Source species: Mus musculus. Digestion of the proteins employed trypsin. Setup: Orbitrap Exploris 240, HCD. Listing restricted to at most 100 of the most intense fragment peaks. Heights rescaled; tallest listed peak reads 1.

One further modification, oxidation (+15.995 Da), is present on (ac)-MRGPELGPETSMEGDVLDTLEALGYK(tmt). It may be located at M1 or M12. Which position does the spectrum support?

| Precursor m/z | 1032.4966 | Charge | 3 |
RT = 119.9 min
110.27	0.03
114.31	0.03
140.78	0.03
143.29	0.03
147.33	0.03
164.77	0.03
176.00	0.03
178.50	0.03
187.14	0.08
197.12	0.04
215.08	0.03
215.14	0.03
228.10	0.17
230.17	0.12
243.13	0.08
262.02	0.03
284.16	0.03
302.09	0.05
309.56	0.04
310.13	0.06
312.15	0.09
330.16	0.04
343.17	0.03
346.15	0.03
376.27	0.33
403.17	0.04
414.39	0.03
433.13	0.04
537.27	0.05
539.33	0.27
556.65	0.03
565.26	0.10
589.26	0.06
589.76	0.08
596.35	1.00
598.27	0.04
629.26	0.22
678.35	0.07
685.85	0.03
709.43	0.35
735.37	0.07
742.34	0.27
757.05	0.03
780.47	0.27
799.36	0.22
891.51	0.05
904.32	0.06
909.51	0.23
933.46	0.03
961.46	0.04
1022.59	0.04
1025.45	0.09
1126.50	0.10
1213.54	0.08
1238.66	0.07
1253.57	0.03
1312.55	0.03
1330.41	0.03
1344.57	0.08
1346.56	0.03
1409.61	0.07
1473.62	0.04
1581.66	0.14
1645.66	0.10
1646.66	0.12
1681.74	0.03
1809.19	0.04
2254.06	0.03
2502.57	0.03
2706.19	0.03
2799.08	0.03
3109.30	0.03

It is M1, and not M12, that fits b5+ at 629.26, b6+ at 742.34 and b7+ at 799.36. The site turns out to be M1: (ac)-M(ox)RGPELGPETSMEGDVLDTLEALGYK(tmt).

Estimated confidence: near certain, 99%
Peak assignments:
mz,ion
187.14,internal TL-CO
197.12,internal TL-H2O
215.14,internal TL
230.17,tag ion
243.13,internal EL
302.09,internal EGD
312.15,internal LDT-H2O
330.16,internal LDT
346.15,b2+
376.27,y1+
403.17,b3+
433.13,internal MEGD
539.33,y2+
565.26,b5-CH4SO+
596.35,y3+
598.27,b11-H2O++
629.26,b5+
678.35,b6-CH4SO+
709.43,y4+
735.37,b7-CH4SO+
742.34,b6+
780.47,y5+
799.36,b7+
891.51,y6-H2O+
909.51,y6+
933.46,y15-NH3++
961.46,b9-CH4SO+
1022.59,y7+
1025.45,b9+
1126.50,b10+
1213.54,b11+
1238.66,y9+
1344.57,b12+
1409.61,b13-CH4SO+
1473.62,b13+
1581.66,b15-CH4SO+
1645.66,b15+
1646.66,b15+ 13C